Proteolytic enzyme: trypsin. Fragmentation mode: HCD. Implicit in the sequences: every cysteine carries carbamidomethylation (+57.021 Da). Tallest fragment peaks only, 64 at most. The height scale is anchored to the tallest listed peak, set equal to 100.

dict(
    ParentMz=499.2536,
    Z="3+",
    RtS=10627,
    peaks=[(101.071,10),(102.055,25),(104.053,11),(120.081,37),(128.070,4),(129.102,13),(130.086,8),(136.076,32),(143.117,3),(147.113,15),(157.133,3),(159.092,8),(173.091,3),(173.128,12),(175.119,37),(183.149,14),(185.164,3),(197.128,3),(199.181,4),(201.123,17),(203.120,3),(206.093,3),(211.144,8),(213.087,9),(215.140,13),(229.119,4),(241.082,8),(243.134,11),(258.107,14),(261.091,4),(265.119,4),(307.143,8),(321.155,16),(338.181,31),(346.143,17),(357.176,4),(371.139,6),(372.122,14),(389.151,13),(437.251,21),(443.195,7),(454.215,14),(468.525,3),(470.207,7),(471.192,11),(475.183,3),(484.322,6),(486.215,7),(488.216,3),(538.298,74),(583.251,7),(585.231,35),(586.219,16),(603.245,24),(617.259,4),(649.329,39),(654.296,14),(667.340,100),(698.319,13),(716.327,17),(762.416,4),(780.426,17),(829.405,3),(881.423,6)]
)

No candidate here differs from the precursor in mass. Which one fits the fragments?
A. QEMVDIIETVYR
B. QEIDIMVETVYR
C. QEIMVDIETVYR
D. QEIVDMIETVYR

Candidate A. How many b and y ions match? 12 for A, 8 for B, 9 for C and 9 for D.

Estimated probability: 0.99
Annotated peaks: 101.071 (a1), 102.055 (imm E), 104.053 (imm M), 136.076 (imm Y), 173.128 (internal TV-28), 175.119 (y1), 201.123 (internal TV), 215.140 (internal IE-28), 229.119 (internal DI), 241.082 (b2-17), 243.134 (internal IE), 258.107 (b2), 261.091 (internal EM), 321.155 (y2-17), 338.181 (y2), 346.143 (internal MVD), 371.139 (b3-18), 372.122 (b3-17), 389.151 (b3), 437.251 (y3), 470.207 (b4-18), 471.192 (b4-17), 475.183 (internal EMVD), 488.216 (b4), 538.298 (y4), 585.231 (b5-18), 586.219 (b5-17), 603.245 (b5), 649.329 (y5-18), 667.340 (y5), 698.319 (b6-18), 716.327 (b6), 762.416 (y6-18), 780.426 (y6), 829.405 (b7)